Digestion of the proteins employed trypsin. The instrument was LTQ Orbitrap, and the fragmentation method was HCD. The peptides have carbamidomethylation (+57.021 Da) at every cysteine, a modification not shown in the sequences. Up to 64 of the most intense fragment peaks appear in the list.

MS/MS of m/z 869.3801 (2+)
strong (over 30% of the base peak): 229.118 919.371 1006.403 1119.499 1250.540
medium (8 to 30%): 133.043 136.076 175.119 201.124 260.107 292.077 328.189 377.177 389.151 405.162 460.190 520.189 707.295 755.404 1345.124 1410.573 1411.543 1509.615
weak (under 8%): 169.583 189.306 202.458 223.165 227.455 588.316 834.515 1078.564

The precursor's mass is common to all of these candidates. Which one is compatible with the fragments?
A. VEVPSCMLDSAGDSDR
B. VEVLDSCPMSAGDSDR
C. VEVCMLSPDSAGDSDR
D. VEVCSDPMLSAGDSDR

Candidate C: VEVCMLSPDSAGDSDR. Matched fragment ions of the b and y series: 7 for A, 7 for B, 12 for C and 8 for D.

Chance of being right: 0.99
Fragment ions: immonium C(cam) 133.043, y_1 175.119, a_2 201.124, b_2 229.118, internal VC 260.107, internal CM 292.077, b_3 328.189, y_3 377.177, internal EVC 389.151, internal CML 405.162, y_9 2+ 460.190, internal EVCM 520.189, y_7 707.295, y_9 919.371, y_10 1006.403, y_11 1119.499, y_12 1250.540, y_13 1410.573, y_14 1509.615